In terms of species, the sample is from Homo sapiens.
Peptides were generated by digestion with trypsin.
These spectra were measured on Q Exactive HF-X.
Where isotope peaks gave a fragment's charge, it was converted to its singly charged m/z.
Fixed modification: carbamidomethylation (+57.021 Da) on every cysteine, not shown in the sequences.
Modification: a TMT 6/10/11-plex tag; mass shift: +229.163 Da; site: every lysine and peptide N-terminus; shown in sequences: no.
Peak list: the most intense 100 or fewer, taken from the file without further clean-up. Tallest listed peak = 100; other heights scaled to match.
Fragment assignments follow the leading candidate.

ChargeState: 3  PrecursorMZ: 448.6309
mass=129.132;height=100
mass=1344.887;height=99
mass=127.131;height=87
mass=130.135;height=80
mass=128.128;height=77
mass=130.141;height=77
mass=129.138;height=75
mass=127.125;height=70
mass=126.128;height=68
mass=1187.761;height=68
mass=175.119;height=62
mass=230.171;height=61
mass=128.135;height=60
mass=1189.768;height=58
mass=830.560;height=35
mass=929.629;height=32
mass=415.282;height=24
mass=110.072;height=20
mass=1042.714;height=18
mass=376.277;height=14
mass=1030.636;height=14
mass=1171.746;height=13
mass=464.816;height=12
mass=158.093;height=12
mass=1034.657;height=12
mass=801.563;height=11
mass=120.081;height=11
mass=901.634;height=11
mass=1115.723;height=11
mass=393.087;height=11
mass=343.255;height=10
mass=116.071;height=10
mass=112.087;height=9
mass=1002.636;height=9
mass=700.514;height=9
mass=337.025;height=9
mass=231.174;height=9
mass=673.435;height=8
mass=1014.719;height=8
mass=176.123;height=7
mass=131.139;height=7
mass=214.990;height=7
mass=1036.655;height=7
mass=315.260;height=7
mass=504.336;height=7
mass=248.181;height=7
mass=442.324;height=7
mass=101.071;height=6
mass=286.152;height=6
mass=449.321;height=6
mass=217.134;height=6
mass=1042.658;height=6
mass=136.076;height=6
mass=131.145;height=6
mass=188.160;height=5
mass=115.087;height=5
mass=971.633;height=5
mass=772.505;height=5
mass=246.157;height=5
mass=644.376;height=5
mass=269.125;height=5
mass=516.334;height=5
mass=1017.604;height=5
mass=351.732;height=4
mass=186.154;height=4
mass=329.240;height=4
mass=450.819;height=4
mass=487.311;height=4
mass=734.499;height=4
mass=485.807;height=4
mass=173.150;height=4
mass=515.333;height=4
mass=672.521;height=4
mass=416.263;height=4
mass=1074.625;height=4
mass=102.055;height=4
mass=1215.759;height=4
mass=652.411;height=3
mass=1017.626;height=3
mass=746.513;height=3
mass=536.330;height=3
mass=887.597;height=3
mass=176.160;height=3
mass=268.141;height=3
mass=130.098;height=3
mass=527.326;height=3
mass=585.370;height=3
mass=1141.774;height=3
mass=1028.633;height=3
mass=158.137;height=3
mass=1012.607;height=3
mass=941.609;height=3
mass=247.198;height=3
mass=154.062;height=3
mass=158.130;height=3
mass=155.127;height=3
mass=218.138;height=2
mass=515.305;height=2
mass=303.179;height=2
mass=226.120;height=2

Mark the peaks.
101.071 Q immonium, 102.055 E immonium, 112.087 R-NH3 immonium, 126.128 reporter ion, 127.125 reporter ion, 127.131 reporter ion, 128.128 reporter ion, 128.135 reporter ion, 129.132 reporter ion, 129.138 reporter ion, 130.135 reporter ion, 130.141 reporter ion, 131.139 reporter ion, 131.145 reporter ion, 158.093 y1-NH3, 175.119 y1, 176.123 y1 iso1, 230.171 cleaved tag, 231.174 cleaved tag iso1, 286.152 y2-NH3, 303.179 y2, 315.260 a1, 343.255 b1, 415.282 b3²⁺, 416.263 y3, 464.816 b4²⁺, 515.333 y4, 644.376 y5, 672.521 a2, 700.514 b2, 801.563 a3

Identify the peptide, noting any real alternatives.
LKEVLQR
Confidence: 99%

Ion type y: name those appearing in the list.
y1, y2, y3, y4 and y5.

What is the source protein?
Bridge-like lipid transfer protein family member 3A (BLTP3A, Q6BDS2), residues 841 to 847 (shared; other genes: 2).